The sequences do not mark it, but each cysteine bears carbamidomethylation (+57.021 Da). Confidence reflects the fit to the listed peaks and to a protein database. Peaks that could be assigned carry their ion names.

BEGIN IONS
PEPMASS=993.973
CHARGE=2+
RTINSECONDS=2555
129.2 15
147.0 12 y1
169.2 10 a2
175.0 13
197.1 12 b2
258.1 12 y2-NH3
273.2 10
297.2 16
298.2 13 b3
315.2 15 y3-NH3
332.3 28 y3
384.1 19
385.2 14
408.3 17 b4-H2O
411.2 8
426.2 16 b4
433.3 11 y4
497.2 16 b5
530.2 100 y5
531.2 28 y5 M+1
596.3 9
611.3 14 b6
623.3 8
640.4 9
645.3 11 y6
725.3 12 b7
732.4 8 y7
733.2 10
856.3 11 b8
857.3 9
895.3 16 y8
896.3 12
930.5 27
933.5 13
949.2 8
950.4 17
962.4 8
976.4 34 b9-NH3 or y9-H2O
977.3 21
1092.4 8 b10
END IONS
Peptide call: (+26.02)-LGTQANNMHVYSDPTGQK
Assignment confidence: 90%
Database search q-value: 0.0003

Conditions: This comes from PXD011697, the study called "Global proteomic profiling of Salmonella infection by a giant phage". Sample from Salmonella phage SPN3US. Conditions of this sample: material: cells; medium: M9CA medium with glucose. The digest was prepared with trypsin. Source instrument: Orbitrap Fusion Lumos. Expect fragment mass errors of up to 0.5 m/z.